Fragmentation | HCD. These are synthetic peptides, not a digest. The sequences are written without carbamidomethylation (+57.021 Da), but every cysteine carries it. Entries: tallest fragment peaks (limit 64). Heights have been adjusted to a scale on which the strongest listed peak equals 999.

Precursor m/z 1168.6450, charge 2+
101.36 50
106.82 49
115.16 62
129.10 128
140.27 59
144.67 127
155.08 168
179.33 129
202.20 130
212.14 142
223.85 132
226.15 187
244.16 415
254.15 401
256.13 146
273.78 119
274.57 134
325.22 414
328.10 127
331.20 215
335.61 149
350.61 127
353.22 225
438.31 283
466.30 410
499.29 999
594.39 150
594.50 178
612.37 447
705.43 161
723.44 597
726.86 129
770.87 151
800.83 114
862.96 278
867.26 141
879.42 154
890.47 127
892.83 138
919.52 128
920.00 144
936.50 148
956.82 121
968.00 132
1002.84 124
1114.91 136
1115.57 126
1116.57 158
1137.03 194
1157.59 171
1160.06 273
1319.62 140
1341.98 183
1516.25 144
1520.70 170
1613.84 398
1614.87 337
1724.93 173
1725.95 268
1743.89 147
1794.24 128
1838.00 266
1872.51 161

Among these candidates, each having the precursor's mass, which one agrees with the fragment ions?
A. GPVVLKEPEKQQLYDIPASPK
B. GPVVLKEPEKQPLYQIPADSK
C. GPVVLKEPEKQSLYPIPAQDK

GPVVLKEPEKQQLYDIPASPK, labeled A. b and y ions matched in the spectrum: 16 for A, 7 for B and 7 for C.

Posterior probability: 0.98
Explained peaks:
499.29  y5
723.44  b7
612.37  y6
244.16  y2
325.22  a4
466.30  b5
254.15  b3
1613.84  y14
438.31  a5
862.96  b15^2
1838.00  b16
353.22  b4
331.20  y3
226.15  a3
1724.93  b15
155.08  b2
705.43  b7-H2O
594.39  b6
256.13  internal PAS
919.52  b16^2
129.10  y1-H2O
890.47  y8